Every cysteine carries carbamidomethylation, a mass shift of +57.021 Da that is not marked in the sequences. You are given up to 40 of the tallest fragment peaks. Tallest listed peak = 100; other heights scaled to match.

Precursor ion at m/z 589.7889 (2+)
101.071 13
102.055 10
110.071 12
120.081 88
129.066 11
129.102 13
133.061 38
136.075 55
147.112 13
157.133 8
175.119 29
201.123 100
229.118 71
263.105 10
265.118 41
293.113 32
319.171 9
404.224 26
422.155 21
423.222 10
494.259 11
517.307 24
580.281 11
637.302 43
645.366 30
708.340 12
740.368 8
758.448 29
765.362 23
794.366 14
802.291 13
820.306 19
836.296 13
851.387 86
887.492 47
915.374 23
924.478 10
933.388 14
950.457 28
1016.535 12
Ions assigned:
y1: 147.112
y3: 423.222
y4: 494.259
y7: 794.366
y8: 851.387
y9: 950.457
b2: 229.118
y1-H2O: 129.102
a2: 201.123
imm Q: 101.071
imm E: 102.055
imm F: 120.081
Proposed sequence: DLVGGDQAFEK - confident
Modified residues: none; Share of listed intensity explained: 42%; Backbone bonds with an ion: 6 of 10; Species: Mycobacterium tuberculosis; Precursor neutral mass: 1177.563 Da; Order taken from the database: D1-L2, G5-Q7, F9-E10

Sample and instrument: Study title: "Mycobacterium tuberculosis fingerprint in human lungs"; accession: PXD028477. The study covers Homo sapiens and Mycobacterium tuberculosis H37Rv. Sample conditions: material: exhaled breath condensate; extract: total protein, trypsin digest. Proteins were digested with trypsin. Measurements were performed with Q Exactive HF-X as the instrument.